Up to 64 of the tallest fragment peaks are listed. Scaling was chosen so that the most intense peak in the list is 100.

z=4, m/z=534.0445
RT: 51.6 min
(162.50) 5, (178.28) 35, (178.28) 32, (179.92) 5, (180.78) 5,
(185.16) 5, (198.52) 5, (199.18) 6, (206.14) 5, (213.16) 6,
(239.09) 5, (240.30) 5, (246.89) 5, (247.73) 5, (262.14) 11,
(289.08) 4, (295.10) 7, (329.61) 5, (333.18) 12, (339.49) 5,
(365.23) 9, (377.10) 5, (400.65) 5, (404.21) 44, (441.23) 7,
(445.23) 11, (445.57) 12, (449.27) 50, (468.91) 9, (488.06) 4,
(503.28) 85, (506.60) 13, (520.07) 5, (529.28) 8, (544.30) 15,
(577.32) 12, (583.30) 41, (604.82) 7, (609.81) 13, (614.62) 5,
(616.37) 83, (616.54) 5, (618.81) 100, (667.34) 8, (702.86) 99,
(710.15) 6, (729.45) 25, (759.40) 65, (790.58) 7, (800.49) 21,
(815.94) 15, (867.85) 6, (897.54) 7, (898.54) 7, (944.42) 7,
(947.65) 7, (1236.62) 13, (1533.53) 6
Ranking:
- HKLTAQEIEDAPAIIVAADK, 90%
Chemical formula: C94H157N25O31
Backbone bonds with an ion: 9 of 19
Observed mass: 2132.149 Da
Order not shown by the fragments: H1-D10, D19-K20
Peak labels: 185.16 = IV-CO internal; 213.16 = IV internal; 262.14 = y(2); 333.18 = y(3); 365.23 = y(7) 2+; 404.21 = y(4); 445.23 = b(12) 3+; 445.57 = b(12) 3+ 13C; 449.27 = y(9) 2+; 468.91 = b(13) 3+; 503.28 = y(5); 506.60 = b(14) 3+; 544.30 = b(15) 3+; 577.32 = b(16) 3+; 583.30 = b(10) 2+; 609.81 = b(11)-H2O 2+; 616.37 = y(6); 618.81 = b(11) 2+; 667.34 = b(12) 2+; 702.86 = b(13) 2+; 729.45 = y(7); 759.40 = b(14) 2+; 800.49 = y(8); 815.94 = b(15) 2+; 897.54 = y(9); 898.54 = y(9) 13C; 1236.62 = b(11)

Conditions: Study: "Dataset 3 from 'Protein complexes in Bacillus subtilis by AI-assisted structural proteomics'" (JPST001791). Sample species: Bacillus subtilis subsp. subtilis str. 168. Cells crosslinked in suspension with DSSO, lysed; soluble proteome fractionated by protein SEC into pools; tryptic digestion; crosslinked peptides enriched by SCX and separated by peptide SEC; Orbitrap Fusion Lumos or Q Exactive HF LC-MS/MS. The sample: strain: 168; material: cells, soluble proteome; treatment: in-cell crosslinking with DSSO; extract: crosslinked peptides enriched by cation exchange and size exclusion chromatography. Proteins were digested with trypsin. The mass spectrometer used for acquisition was Orbitrap Fusion Lumos.